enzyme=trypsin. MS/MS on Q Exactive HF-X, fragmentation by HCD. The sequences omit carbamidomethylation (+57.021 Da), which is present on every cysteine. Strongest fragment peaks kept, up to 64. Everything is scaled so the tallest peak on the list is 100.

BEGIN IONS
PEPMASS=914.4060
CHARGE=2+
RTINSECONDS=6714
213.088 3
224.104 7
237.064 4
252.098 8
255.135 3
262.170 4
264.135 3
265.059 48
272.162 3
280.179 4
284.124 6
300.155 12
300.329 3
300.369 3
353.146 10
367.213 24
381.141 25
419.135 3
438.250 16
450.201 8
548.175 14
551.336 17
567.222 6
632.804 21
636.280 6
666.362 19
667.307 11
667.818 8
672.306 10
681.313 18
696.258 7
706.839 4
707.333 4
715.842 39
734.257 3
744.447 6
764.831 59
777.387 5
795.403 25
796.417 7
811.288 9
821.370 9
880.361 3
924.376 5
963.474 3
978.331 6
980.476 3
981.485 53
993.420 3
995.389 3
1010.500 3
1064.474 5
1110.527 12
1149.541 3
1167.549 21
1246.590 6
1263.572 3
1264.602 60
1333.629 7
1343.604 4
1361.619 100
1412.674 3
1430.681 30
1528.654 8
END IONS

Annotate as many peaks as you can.
y11	1264.602
y13^2	764.831
y8	981.485
int(PS[+79.9663])	265.059
y13-98^2	715.842
y13-98	1430.681
y7	795.403
y3	367.213
y11^2	632.804
y10	1167.549
y6	666.362
y5	551.336
y4	438.250
int(PS[+79.9663]PGE)	548.175
b3	300.155
y9	1110.527
y14^2	821.370
y13	1528.654
y12-98	1333.629
int(PGE)	284.124
y11-18	1246.590
b10-98	1064.474
y7-18	777.387
y2	280.179
y2-18	262.170
int(PS[+79.9663]-28)	237.064
int(PS[+79.9663]PG)	419.135
a3	272.162
y8-18	963.474
int(PS[+79.9663]PGEW)	734.257
y10-18	1149.541

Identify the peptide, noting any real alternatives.
DALPS[+79.9663]PGEWEDLASEK[+4.0251], probability 99%

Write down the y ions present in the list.
y2, y3, y4, y5, y6, y7, y8, y9, y10, y11, y13 and y14.

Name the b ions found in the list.
b3.

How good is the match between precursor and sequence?
+3.3 ppm, based on a calculated m/z of 914.4030.

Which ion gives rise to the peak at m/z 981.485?
The signal at m/z 981.485 corresponds to y8, namely the last 8 residues (WEDLASEK), charge 1+.